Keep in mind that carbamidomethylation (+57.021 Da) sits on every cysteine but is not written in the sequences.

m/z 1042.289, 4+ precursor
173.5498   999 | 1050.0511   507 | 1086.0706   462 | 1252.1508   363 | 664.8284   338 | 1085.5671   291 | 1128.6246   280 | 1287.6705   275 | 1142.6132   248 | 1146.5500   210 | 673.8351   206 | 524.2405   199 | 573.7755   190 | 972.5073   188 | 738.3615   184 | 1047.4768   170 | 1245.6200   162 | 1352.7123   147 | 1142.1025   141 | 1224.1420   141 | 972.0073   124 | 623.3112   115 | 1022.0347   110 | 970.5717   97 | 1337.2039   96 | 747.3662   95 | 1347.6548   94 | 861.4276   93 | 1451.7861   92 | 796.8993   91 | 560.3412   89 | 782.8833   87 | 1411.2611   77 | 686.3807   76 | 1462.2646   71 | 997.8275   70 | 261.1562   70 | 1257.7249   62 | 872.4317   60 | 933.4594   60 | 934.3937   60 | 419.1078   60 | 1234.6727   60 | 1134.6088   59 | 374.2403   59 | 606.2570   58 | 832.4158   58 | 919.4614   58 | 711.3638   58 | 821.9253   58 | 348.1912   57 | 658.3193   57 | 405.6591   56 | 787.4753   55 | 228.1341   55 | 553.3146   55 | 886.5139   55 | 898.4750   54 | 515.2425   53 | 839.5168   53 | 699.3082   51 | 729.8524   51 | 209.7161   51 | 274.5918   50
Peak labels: y2 (261.1562), y3 (374.2403), y5 (560.3412), y11 (1128.6246), y13 (1352.7123), y14 (1451.7861), y17^2 (898.4750), y18^2 (972.0073), y20^2 (1050.0511), y21^2 (1085.5671), y22^2 (1142.1025), y24^2 (1252.1508), y25^2 (1287.6705), y26^2 (1337.2039), b5 (606.2570), b8 (934.3937), b9 (1047.4768), b9^2 (524.2405), b10 (1146.5500), b10^2 (573.7755), b11 (1245.6200), b11^2 (623.3112), b12^2 (673.8351), b13^2 (747.3662), b14^2 (796.8993), b15^2 (832.4158), b9-H2O^2 (515.2425), b12-H2O^2 (664.8284), b13-H2O^2 (738.3615), b17-H2O^2 (933.4594), int(LN) (228.1341), int(VTF) (348.1912), y18^2 isotope (972.5073), y21^2 isotope (1086.0706), y22^2 isotope (1142.6132)
Call: SECTKAEQLVVTFVAGYIAGVFCAIVSHPADSVVSVLNK (99%)
Molecular formula: C186H297N47O57S2
Theoretical neutral mass: 4165.1228 Da
Intensity explained: 67%
Protein: Solute carrier family 25 member 3 (Slc25a3, Q8VEM8)
Order taken from the database: S1-K5, A6-Q8, G16-Y17, G20-V21, C23-I25, S27-H28, P29-V34, S35-V36, N38-K39

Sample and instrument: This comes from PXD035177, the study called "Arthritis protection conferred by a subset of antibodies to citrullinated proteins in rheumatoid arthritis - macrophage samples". The biological material was derived from Mus musculus. Enzymatic digestion was performed using trypsin. Instrument used: Orbitrap Fusion Lumos. Fragmentation used: HCD.